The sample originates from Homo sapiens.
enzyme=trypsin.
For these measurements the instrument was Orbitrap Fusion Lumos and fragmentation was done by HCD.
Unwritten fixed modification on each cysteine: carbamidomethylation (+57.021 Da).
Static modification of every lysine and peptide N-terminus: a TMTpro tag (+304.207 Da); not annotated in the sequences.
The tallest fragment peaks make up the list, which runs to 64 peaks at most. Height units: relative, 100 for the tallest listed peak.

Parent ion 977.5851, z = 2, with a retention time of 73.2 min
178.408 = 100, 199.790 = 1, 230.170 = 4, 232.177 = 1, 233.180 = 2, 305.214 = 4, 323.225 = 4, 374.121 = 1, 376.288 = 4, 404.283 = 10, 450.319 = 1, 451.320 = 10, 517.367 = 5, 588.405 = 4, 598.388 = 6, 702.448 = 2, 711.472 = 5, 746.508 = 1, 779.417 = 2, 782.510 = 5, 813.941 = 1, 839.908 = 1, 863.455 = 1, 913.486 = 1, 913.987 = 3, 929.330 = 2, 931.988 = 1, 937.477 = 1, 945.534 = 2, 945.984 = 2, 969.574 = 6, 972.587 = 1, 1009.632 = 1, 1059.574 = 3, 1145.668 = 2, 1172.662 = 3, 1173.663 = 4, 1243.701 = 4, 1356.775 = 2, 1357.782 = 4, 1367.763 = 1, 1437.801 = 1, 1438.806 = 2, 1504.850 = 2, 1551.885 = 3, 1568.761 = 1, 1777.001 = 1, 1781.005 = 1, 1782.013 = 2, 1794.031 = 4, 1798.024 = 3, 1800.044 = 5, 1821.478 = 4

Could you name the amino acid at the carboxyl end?
K, that is, lysine.

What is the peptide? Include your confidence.
VLANENNIALFK (0.99)

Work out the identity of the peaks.
305.214 (whole tag), 376.288 (a(1)), 404.283 (b(1)), 451.320 (y(1)), 517.367 (b(2)), 588.405 (b(3)), 598.388 (y(2)), 702.448 (b(4)), 711.472 (y(3)), 782.510 (y(4)), 945.534 (b(6)), 1009.632 (y(6)), 1059.574 (b(7)), 1172.662 (b(8)), 1243.701 (b(9)), 1356.775 (b(10)), 1437.801 (y(10))

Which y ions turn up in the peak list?
y1, y2, y3, y4, y6 and y10.

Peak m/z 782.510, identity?
The signal at m/z 782.510 corresponds to y(4), namely the last 4 residues (ALFK), charge 1+.

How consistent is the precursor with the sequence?
Calculated m/z: 977.5845; error: +0.6 ppm.